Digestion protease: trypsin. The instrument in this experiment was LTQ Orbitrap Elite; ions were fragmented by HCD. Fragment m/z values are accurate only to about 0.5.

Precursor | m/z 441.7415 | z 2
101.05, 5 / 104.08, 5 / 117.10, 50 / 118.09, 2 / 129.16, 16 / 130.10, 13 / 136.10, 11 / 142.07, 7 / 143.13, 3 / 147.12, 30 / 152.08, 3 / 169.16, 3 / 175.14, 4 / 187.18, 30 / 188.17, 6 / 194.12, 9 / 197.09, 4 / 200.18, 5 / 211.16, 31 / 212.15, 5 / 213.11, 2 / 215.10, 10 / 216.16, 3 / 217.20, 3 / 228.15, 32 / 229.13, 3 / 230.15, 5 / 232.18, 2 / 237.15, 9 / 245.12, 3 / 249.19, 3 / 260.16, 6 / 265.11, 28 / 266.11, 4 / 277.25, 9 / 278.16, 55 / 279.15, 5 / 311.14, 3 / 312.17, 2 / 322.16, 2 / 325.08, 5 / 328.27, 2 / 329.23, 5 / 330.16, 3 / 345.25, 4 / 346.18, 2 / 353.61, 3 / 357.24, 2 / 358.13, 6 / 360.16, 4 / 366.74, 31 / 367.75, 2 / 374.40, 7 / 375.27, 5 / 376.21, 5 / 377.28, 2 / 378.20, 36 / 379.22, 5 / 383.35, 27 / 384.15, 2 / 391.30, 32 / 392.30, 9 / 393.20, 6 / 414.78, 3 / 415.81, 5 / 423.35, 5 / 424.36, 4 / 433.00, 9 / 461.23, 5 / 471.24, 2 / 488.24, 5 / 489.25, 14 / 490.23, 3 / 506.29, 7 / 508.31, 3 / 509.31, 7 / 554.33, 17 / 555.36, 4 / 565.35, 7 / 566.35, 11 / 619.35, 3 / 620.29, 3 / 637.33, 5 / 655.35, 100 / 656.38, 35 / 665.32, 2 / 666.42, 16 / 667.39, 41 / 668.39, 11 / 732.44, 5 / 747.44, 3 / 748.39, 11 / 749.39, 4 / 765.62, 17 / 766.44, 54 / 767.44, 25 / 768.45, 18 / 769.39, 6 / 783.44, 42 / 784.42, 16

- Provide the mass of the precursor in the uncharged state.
  The m/z less the proton mass (1.00728), all multiplied by 2, is 881.468 Da.

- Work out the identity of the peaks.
  655.35: y5, 278.16: y2, 783.44: y6, 656.38: y5 13C, 228.15: b2, 391.30: y3, 211.16: b2-NH3, 147.12: y1, 383.35: y6-H2O^2, 554.33: y4, 129.16: y1-H2O, 784.42: y6 13C, 136.10: Imm-Y, 392.30: y3 13C, 433.00: precursor-H2O^2, 260.16: y2-H2O, 200.18: a2, 104.08: Imm-M, 637.33: y5-H2O, 329.23: b3, 555.36: y4 13C, 311.14: b3-H2O

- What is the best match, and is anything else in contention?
  VQTYLMK
Posterior probability: 99%
Runners-up: none close

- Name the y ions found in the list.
  y1, y2, y3, y4, y5 and y6.

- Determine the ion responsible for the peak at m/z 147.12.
  m/z 147.12 is y1: the last residue (K), charge 1+.

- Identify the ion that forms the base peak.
  At m/z 655.35 the ion is y5, which denotes the last 5 residues (TYLMK), charge 1+.

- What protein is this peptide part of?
  Peptidoglycan-binding domain 1 protein (Ccel_2188, B8I4M6, Ruminiclostridium cellulolyticum), residues 332 to 338.